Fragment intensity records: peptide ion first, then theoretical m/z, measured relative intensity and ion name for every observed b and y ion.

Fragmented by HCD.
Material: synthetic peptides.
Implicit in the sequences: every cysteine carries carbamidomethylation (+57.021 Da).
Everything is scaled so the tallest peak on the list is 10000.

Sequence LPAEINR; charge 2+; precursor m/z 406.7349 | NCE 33
175.119 / 2200 (y1)
211.144 / 500 (b2)
289.162 / 500 (y2)
350.193 / 5400 (y6(2+))
402.246 / 2000 (y3)
411.224 / 200 (b4)
531.289 / 4600 (y4)
602.326 / 10000 (y5)
699.378 / 3799 (y6)

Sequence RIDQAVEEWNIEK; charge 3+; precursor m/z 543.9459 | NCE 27
147.113 / 600 (y1)
257.143 / 600 (b4(2+))
276.155 / 700 (y2)
292.661 / 1300 (b5(2+))
342.195 / 400 (b6(2+))
345.184 / 200 (y5(2+))
385.219 / 400 (b3)
389.239 / 500 (y3)
503.282 / 1000 (y4)
513.278 / 3201 (b4)
523.761 / 200 (y8(2+))
584.315 / 10000 (b5)
677.841 / 100 (b11(2+))
683.383 / 2600 (b6)
689.362 / 2000 (y5)
812.426 / 1000 (b7)
818.404 / 2200 (y6)
941.469 / 600 (b8)
947.447 / 5298 (y7)
1046.515 / 600 (y8)

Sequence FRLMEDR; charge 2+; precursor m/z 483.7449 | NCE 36
175.119 / 10000 (y1)
290.146 / 5698 (y2)
304.177 / 2100 (b2)
410.211 / 900 (y6(2+))
417.261 / 1000 (b3)
419.188 / 1200 (y3)
548.301 / 1801 (b4)
550.229 / 3601 (y4)
663.313 / 7300 (y5)
677.344 / 3401 (b5)
792.371 / 3899 (b6)

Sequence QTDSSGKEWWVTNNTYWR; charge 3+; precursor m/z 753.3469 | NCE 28
175.119 / 1000 (y1)
230.114 / 700 (b2)
361.198 / 600 (y2)
477.725 / 400 (y7(2+))
524.262 / 1200 (y3)
527.259 / 200 (y8(2+))
603.265 / 300 (b10(2+))
620.299 / 200 (y9(2+))
625.309 / 1500 (y4)
652.799 / 200 (b11(2+))
739.352 / 2300 (y5)
853.395 / 3701 (y6)
870.418 / 300 (y13(2+))
913.934 / 600 (y14(2+))
954.443 / 10000 (y7)
957.450 / 700 (y15(2+))
1014.964 / 1400 (y16(2+))
1053.511 / 3999 (y8)
1065.487 / 1000 (y17(2+))
1205.522 / 300 (b10)
1239.591 / 700 (y9)

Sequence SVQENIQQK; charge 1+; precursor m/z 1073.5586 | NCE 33
147.113 / 619 (y1)
187.108 / 1547 (b2)
275.171 / 2371 (y2)
315.166 / 5156 (b3)
403.230 / 6494 (y3)
444.209 / 4949 (b4)
516.314 / 5259 (y4)
558.252 / 7627 (b5)
630.357 / 5771 (y5)
671.336 / 10000 (b6)
759.400 / 3608 (y6)
799.394 / 1649 (b7)
887.458 / 3196 (y7)
927.453 / 1031 (b8)
986.527 / 309 (y8)

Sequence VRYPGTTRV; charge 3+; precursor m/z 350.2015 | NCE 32
118.086 / 211 (y1)
210.124 / 421 (b3(2+))
238.645 / 105 (y4(2+))
256.177 / 10000 (b2)
274.187 / 1053 (y2)
315.682 / 316 (y6(2+))
375.235 / 3474 (y3)
419.240 / 9160 (b3)
466.259 / 1895 (b8(2+))
475.264 / 1053 (y8(2+))
476.283 / 3579 (y4)
516.293 / 1473 (b4)
533.304 / 4106 (y5)
573.314 / 1473 (b5)
630.357 / 842 (y6)
775.410 / 105 (b7)

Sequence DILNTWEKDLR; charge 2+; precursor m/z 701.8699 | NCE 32
175.119 / 800 (y1)
229.118 / 5200 (b2)
288.203 / 10000 (y2)
342.202 / 1100 (b3)
403.230 / 700 (y3)
423.727 / 400 (y6(2+))
456.245 / 400 (b4)
474.251 / 800 (y7(2+))
531.272 / 900 (y8(2+))
531.325 / 600 (y4)
557.293 / 600 (b5)
587.814 / 2800 (y9(2+))
644.356 / 400 (y10(2+))
660.367 / 1700 (y5)
743.372 / 100 (b6)
846.447 / 3000 (y6)
947.495 / 3101 (y7)
1000.510 / 200 (b8)
1061.537 / 4600 (y8)
1115.537 / 2000 (b9)
1174.621 / 2000 (y9)

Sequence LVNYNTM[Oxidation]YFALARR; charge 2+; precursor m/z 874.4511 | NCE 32
175.119 / 700 (y1)
213.160 / 7202 (b2)
327.203 / 10000 (b3)
402.257 / 500 (y3)
448.759 / 500 (y7(2+))
490.266 / 2500 (b4)
522.276 / 200 (y8(2+))
572.800 / 300 (y9(2+))
586.378 / 600 (y5)
604.309 / 900 (b5)
629.822 / 400 (y10(2+))
705.357 / 800 (b6)
711.353 / 700 (y11(2+))
733.447 / 700 (y6)
768.375 / 1400 (y12(2+))
817.909 / 400 (y13(2+))
896.510 / 1100 (y7)
1258.636 / 600 (y10)

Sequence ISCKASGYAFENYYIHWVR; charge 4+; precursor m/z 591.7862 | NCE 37
175.119 / 4299 (y1)
201.123 / 1801 (b2)
245.128 / 700 (b4(2+))
274.187 / 2100 (y2)
299.166 / 2800 (y4(2+))
355.708 / 500 (y5(2+))
361.154 / 800 (b3)
437.240 / 900 (y6(2+))
460.267 / 5898 (y3)
489.249 / 500 (b4)
518.772 / 1000 (y7(2+))
560.286 / 700 (b5)
575.793 / 1000 (y8(2+))
597.326 / 10000 (y4)
640.315 / 800 (y9(2+))
704.340 / 800 (b7)
710.410 / 7002 (y5)
713.849 / 600 (y10(2+))
867.403 / 800 (b8)
873.473 / 7002 (y6)
938.440 / 900 (b9)
1036.536 / 3000 (y7)
1150.579 / 3899 (y8)
1279.622 / 1801 (y9)
1426.690 / 800 (y10)